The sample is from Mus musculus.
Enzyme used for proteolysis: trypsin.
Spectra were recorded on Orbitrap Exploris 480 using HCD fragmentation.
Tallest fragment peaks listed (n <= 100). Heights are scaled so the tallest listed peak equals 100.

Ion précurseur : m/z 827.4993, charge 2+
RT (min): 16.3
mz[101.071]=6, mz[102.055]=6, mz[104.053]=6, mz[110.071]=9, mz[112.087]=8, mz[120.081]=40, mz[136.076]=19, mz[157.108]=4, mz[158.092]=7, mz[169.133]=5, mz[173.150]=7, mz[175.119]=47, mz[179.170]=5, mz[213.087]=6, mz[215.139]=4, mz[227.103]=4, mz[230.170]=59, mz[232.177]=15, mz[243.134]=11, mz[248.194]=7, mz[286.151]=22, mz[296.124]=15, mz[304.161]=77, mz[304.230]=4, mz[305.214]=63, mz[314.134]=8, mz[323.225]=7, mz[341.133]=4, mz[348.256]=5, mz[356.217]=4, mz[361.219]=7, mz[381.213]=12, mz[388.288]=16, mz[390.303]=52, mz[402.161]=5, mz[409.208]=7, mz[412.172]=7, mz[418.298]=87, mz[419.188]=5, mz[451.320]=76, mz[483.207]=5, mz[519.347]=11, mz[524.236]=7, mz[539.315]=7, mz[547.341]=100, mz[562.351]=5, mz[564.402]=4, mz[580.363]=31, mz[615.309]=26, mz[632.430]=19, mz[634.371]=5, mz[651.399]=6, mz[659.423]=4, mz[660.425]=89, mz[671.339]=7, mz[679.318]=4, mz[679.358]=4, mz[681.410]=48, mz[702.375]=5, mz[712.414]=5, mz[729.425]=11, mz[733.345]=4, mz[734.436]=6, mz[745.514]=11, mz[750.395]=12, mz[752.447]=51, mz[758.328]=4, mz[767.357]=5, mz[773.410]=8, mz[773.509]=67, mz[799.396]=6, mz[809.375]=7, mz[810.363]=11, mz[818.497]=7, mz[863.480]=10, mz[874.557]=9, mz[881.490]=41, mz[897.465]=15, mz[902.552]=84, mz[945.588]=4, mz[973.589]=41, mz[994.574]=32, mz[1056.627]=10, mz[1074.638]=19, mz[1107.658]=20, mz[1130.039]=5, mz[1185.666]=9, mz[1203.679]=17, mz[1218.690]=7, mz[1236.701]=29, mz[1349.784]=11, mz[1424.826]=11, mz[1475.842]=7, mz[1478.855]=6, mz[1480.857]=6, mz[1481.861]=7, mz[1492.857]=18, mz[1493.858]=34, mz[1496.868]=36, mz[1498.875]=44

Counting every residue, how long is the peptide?
9 residues.

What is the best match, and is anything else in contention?
(+304.21)-IELLEATEK(+304.21) - 0.99

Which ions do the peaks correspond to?
immonium E = 102.055, internal EL-CO = 215.139, internal EL = 243.134, whole tag = 305.214, internal ELL = 356.217, a(1) = 390.303, b(1) = 418.298, y(1) = 451.320, a(2) = 519.347, b(2) = 547.341, y(2)-H2O = 562.351, y(2) = 580.363, a(3) = 632.430, b(3) = 660.425, y(3) = 681.410, y(4)-H2O = 734.436, a(4) = 745.514, y(4) = 752.447, b(4) = 773.509, parent-H2O++ = 818.497, y(5)-H2O = 863.480, a(5) = 874.557, y(5) = 881.490, b(5) = 902.552, a(6) = 945.588, b(6) = 973.589, y(6) = 994.574, b(7)-H2O = 1056.627, b(7) = 1074.638, y(7) = 1107.658, b(8)-H2O = 1185.666, b(8) = 1203.679, y(8)-H2O = 1218.690, y(8) = 1236.701

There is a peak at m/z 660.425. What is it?
The peak at m/z 660.425 belongs to b(3), i.e. the first 3 residues (IEL), charge 1+.

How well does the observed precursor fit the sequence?
The calculated m/z equals 827.4996; accordingly, the error equals -0.3 ppm.

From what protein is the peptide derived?
Structural maintenance of chromosomes protein 5 (Smc5, Q8CG46), residues 193 to 201.

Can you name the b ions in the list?
b1, b2, b3, b4, b5, b6, b7 and b8.